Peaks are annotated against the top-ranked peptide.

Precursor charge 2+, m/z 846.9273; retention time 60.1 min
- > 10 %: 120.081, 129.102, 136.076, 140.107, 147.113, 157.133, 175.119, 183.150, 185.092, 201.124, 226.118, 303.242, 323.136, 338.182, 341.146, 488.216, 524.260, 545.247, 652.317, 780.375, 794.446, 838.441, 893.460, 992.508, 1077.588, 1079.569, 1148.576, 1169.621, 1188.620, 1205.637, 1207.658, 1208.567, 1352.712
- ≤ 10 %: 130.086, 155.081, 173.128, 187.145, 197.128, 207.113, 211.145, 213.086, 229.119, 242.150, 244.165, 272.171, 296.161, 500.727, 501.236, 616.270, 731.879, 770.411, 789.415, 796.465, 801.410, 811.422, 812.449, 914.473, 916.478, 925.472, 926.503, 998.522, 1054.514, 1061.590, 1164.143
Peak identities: 893.460 y6 | 175.119 y1 | 1077.588 y7 | 1205.637 y8 | 1352.712 y9 | 780.375 y5 | 136.076 Imm-Y | 341.146 b3 | 185.092 a2 | 120.081 Imm-F | 524.260 y3 | 652.317 y4 | 226.118 int. PQ | 338.182 y2 | 488.216 b4 | 1188.620 y8-NH3 | 323.136 b3-H2O | 616.270 b5 | 213.086 b2 | 789.415 y11^2 | 242.150 int. LQ
What it could be:
#1 DPQFQK(prop)LQQWYR, probability 90%
Calculated mass: 1691.8420 Da
Explained intensity: 48%
Backbone bonds with an ion: 11 of 11
Precursor neutral mass: 1691.840 Da
Residues the ladder does not order: none

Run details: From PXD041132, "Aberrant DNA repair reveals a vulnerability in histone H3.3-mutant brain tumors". The sample was taken from Homo sapiens. Recorded for this sample: strain: U2OS; material: cells (histone gel bands from total extract). Enzyme: trypsin. The measurements used Q Exactive HF as the mass spectrometer and HCD for fragmentation.